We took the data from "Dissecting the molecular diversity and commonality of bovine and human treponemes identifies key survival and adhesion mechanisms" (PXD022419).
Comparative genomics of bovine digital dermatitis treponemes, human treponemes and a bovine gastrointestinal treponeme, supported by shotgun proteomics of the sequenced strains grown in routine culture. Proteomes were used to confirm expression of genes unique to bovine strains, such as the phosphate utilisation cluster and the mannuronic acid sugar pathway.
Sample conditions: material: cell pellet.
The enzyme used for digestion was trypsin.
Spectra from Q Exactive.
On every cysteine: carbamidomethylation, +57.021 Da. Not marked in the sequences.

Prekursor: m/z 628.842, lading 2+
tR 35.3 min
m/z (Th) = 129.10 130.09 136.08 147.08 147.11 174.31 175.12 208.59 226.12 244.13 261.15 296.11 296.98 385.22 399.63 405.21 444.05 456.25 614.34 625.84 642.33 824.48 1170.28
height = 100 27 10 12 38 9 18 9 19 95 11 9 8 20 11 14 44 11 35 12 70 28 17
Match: RVEAWPISGNK, 0.99
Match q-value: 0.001
Observed mass: 1255.669 Da
Fragment annotation: y1 (147.11); y2 (261.15); y4 (405.21); b3 (385.22); b4 (456.25); b5 (642.33); y1-NH3 (130.09); y2-NH3 (244.13); a5 (614.34)